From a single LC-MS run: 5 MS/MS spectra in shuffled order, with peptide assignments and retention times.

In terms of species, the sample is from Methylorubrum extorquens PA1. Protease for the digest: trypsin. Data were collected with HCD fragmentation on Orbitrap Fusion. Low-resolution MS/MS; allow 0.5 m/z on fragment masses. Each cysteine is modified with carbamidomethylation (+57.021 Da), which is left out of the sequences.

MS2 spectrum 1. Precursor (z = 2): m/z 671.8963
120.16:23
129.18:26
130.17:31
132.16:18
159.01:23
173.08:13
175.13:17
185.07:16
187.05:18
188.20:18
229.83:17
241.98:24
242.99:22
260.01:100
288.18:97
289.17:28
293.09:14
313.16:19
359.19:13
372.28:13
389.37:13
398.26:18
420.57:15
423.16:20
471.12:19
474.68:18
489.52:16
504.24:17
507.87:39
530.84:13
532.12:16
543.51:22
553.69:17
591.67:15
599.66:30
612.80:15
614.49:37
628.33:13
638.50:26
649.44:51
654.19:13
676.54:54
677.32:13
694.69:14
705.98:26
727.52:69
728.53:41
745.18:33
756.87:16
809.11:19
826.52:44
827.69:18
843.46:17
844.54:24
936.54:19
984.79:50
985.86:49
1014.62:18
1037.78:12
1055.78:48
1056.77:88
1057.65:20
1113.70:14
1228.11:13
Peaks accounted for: 175.13: y(1) +R, 543.51: y(5), 614.49: y(6) +A, 727.52: y(7) +L, 826.52: y(8) +V, 984.79: y(10) +GT, 1055.78: y(11) +A, 398.26: b(4)-H2O, 260.01: a(2), 288.18: b(2) or y(2), 359.19: b(3) or y(3), 1037.78: y(11)-H2O or b(11)-H2O, 159.01: Imm-W, 728.53: y(7) isotope, 827.69: y(8) isotope
Suggested sequence: TWAGTVLAALALR [almost certain]
RT: 98.5 min

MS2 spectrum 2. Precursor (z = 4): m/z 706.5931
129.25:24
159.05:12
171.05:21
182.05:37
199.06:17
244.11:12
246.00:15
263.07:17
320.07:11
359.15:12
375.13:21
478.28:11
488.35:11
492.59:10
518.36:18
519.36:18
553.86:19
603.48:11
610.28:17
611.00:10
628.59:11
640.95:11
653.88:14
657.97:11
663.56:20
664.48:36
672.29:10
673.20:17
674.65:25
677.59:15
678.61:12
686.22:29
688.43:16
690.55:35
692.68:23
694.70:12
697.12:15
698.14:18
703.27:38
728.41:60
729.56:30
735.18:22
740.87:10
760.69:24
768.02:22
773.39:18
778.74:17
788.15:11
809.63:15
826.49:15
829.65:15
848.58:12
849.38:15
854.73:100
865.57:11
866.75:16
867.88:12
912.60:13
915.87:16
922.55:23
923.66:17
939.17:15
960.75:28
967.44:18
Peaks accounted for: 518.36: y(6), 728.41: y(8) +PI, 865.57: y(9) +H, 922.55: y(10) +G, 674.65: y(15)^2, 703.27: y(16)^2 +G, 809.63: y(18)^2 +VN, 866.75: y(19)^2 +N, 854.73: y(26)^3, 263.07: b(2) +DM[Oxidation], 320.07: b(3) +G, 159.05: Imm-W, 729.56: y(8) isotope, 923.66: y(10) isotope
Suggested sequence: DM[Oxidation]GWDDEKVNVNGGAIAIGHPIGASGAR [almost certain]
RT: 59.6 min

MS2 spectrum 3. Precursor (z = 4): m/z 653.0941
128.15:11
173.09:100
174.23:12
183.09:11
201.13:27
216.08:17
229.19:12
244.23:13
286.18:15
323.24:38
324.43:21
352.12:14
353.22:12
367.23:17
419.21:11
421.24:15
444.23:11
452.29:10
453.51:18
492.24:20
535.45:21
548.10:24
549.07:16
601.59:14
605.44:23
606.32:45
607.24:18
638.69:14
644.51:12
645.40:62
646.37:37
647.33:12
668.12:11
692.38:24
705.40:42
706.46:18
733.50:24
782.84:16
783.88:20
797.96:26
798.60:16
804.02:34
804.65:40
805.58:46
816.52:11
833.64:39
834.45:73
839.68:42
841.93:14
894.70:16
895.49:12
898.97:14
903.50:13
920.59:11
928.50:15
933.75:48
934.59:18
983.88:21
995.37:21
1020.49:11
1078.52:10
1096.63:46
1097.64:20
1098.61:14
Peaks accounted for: 419.21: y(3) +LMR, 645.40: y(5) +PE, 323.24: y(5)^2, 928.50: y(8) +IAV, 1096.63: y(10) +PA, 668.12: y(12)^2 +TH, 995.37: y(18)^2, 804.02: y(22)^3, 201.13: b(2) +SL, 692.38: b(7), 805.58: b(8) +I, 638.69: b(12)^2, 933.75: b(18)^2, 173.09: a(2), 1097.64: y(10) isotope
Suggested sequence: SLPDHAAIQLNDTHPAIAVPELMR [almost certain]
RT: 70.6 min

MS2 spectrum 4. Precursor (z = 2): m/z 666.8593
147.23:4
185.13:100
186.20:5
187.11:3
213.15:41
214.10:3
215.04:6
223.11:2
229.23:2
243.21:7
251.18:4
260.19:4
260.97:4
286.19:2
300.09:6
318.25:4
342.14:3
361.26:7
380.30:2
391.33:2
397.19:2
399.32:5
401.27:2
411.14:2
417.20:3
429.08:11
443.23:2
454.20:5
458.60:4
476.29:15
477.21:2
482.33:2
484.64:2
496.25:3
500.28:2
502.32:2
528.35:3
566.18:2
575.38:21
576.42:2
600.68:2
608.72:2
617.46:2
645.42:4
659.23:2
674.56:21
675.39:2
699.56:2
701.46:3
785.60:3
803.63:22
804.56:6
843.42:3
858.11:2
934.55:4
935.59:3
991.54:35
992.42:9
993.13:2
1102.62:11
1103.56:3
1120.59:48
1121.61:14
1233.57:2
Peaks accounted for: 147.23: y(1) +K, 260.19: y(2) +I, 361.26: y(3) +T, 476.29: y(4) +D, 575.38: y(5) +V, 674.56: y(6) +V, 803.63: y(7) +E, 934.55: y(8) +M, 991.54: y(9) +G, 1120.59: y(10) +E, 617.46: y(11)^2 +I, 213.15: b(2) +VI, 342.14: b(3) +E, 399.32: b(4) +G, 659.23: b(6) +ME, 243.21: y(2)-NH3, 785.60: y(7)-H2O, 1102.62: y(10)-H2O, 185.13: a(2), 502.32: a(5), 477.21: y(4) isotope, 576.42: y(5) isotope, 675.39: y(6) isotope, 804.56: y(7) isotope, 935.59: y(8) isotope, 992.42: y(9) isotope, 1121.61: y(10) isotope
Suggested sequence: VIEGMEVVDTIK [almost certain]
RT: 63.7 min

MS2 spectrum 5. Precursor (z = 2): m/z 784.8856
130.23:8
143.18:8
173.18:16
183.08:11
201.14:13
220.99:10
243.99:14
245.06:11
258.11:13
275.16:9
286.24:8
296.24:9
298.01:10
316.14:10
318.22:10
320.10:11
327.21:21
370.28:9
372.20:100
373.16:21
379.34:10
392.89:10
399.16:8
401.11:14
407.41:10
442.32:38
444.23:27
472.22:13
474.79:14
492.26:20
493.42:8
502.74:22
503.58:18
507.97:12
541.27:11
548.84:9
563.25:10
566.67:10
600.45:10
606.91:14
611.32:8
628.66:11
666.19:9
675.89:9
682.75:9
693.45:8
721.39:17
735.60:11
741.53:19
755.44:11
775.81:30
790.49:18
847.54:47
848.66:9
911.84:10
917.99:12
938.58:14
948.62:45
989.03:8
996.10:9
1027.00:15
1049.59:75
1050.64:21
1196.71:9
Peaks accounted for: 275.16: y(2) +QK, 372.20: y(3) +P, 790.49: y(7), 847.54: y(8) +G, 948.62: y(9) +T, 474.79: y(9)^2, 1049.59: y(10) +T, 1196.71: y(11) +F, 201.14: b(2) +LS, 316.14: b(3) +D, 130.23: y(1)-NH3, 183.08: b(2)-H2O, 173.18: a(2), 492.26: a(5), 775.81: p-H2O^2, 848.66: y(8) isotope, 1050.64: y(10) isotope
Suggested sequence: LSDGFTTGSSIMPQK [almost certain]
RT: 55.1 min